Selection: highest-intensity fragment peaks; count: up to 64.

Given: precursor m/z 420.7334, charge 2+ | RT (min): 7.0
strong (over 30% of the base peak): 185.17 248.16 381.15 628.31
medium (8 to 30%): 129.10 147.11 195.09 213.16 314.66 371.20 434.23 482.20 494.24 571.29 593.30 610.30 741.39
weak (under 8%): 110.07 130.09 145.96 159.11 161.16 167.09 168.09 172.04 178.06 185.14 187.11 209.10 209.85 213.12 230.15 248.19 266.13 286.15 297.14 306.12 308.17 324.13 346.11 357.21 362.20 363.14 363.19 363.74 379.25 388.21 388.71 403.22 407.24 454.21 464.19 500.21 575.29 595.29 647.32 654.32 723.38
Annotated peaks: 147.11 y1 +K | 248.16 y2 +T | 363.19 y3 +D | 434.23 y4 +A | 571.29 y5 +H | 286.15 y5²⁺ | 628.31 y6 +G | 314.66 y6²⁺ | 741.39 y7 +I | 371.20 y7²⁺ | 213.16 b2 +VI | 407.24 b4 +GH | 593.30 b6 +AD | 129.10 y1-H2O | 130.09 y1-NH3 | 230.15 y2-H2O | 209.10 y4-NH3²⁺ | 610.30 y6-H2O | 723.38 y7-H2O | 575.29 b6-H2O | 185.17 a2 | 167.09 GH-CO internal | 195.09 GH internal | 266.13 GHA internal | 308.17 IGH internal | 324.13 HAD internal | 381.15 GHAD internal | 110.07 H immonium
Best match: VIGHADTK 99%
PTMs: none
Formula: C36H61N11O12
Calculated mass: 839.4501 Da
Bonds covered: 7 of 7
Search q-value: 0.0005
Protein match: Flagellin (flaB3, Q6LWP1)
Organism: Methanococcus maripaludis
Order not fixed by the main ion series: none

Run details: The study's record names Nitratidesulfovibrio vulgaris str. Hildenborough and Methanococcus maripaludis S2. Conditions of this sample: treatment: monoculture; material: whole cells; medium: CCMA medium, anaerobic, 37 °C; time: stationary phase. The peptides result from digestion with trypsin. Instrument and fragmentation method: Orbitrap Exploris 480, HCD.